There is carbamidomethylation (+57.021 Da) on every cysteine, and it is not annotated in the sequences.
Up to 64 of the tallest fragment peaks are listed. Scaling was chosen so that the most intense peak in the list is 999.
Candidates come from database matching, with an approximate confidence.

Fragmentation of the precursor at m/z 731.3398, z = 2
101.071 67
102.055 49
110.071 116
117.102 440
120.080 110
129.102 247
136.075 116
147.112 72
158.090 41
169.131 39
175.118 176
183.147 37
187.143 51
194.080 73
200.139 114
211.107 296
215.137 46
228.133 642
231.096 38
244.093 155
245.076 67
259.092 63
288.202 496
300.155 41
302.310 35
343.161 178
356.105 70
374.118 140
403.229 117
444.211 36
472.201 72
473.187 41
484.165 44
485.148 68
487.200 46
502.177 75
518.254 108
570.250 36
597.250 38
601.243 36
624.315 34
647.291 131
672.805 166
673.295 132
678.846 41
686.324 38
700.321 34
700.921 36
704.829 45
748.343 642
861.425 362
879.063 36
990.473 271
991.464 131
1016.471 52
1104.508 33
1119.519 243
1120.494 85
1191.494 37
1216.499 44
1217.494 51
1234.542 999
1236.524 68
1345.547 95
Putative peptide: VQDEEITEDDLR (0.99)
Mods: none
Elemental formula: C59H96N16O27
Theoretical neutral mass: 1460.6631 Da
Matched intensity: 72%
Bonds covered: 10 of 11
Protein match: Syntaxin-7 (STX7, O15400)
Stretches of unproven order: V1-Q2
What each peak is: 101.07 -> immonium Q | 102.06 -> immonium E | 158.09 -> y1-NH3 | 175.12 -> y1 | 187.14 -> internal IT-CO | 200.14 -> a2 | 211.11 -> b2-NH3 | 215.14 -> internal IT | 228.13 -> b2 | 231.10 -> internal TE | 244.09 -> internal QD | 245.08 -> internal DE | 259.09 -> internal EE | 288.20 -> y2 | 343.16 -> b3 | 356.11 -> internal DEE-H2O | 374.12 -> internal DEE | 403.23 -> y3 | 444.21 -> a4 | 472.20 -> b4 | 473.19 -> internal EDDL | 487.20 -> internal DEEI | 502.18 -> internal QDEE | 518.25 -> y4 | 601.24 -> b5 | 647.29 -> y5 | 672.81 -> y11-H2O++ | 673.30 -> y11-NH3++ | 748.34 -> y6 | 861.43 -> y7 | 990.47 -> y8 | 1119.52 -> y9 | 1234.54 -> y10

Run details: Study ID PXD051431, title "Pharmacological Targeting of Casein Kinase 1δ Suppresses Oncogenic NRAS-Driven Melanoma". The origin of the sample is Homo sapiens. Experimental condition: material: cells; treatment: bait: FLAG-S-USP46; extract: tandem affinity purification (anti-FLAG then S-protein). Proteolysis was carried out with trypsin. Measured on Q Exactive (HCD).